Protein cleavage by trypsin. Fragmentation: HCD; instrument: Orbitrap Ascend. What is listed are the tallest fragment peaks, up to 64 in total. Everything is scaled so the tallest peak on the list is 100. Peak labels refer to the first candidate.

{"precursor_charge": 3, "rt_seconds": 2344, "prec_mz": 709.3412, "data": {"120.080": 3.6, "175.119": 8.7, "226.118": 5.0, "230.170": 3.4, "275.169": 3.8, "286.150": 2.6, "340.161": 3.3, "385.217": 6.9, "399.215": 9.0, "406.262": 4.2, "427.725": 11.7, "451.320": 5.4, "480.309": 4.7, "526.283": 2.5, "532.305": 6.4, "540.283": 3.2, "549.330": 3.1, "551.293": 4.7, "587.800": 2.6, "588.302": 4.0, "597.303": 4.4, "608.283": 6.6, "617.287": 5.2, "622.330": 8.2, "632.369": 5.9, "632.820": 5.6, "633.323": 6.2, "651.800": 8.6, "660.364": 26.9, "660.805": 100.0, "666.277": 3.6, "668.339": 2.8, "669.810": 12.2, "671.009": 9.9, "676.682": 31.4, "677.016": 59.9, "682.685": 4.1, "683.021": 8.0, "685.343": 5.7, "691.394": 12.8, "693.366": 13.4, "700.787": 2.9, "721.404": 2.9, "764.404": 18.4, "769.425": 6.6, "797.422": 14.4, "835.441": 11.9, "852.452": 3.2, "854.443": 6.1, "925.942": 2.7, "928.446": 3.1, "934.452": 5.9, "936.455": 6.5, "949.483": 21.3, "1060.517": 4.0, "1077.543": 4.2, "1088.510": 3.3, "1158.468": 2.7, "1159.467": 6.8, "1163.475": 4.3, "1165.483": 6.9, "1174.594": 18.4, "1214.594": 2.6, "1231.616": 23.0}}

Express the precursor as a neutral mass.
Subtract 1.00728 from the m/z and multiply the result by 3: 2125.002 Da.

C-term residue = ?
That is arginine (R).

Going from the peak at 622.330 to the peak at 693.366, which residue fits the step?
Between the peaks lies a gap of 71.036, matching alanine (A), for which the residue mass is 71.037.

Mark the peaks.
- 175.119: y1 +R
- 551.293: y4 +TFQ
- 622.330: y5 +A
- 693.366: y6 +A
- 764.404: y7 +A
- 835.441: y8 +A
- 949.483: y9 +N
- 1077.543: y10 +Q
- 1174.594: y11 +P
- 587.800: y11^2+
- 1231.616: y12 +G
- 406.262: b1 +[+304.2071]-T
- 286.150: y2-NH3
- 1060.517: y10-NH3
- 1214.594: y12-NH3
- 532.305: b3-H3PO4
- 660.364: b4-H3PO4
- 797.422: b5-H3PO4
- 399.215: b5-H3PO4^2+
- 854.443: b6-H3PO4
- 427.725: b6-H3PO4^2+
- 540.283: b8-H3PO4^2+
- 597.303: b9-H3PO4^2+
- 632.820: b10-H3PO4^2+
- 668.339: b11-H3PO4^2+
- 676.682: p-H3PO4^3+
- 226.118: int. PQ
- 340.161: int. PQN
- 120.080: immonium F
- 633.323: b10-H3PO4^2+ isotope
- 677.016: p-H3PO4^3+ isotope

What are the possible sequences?
[+304.2071]-TGS[+79.9663]QHGPQNAAAATFQR - good

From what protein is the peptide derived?
Catenin delta-2 (CTNND2, Q9UQB3), residues 472 to 488.

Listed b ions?
b1.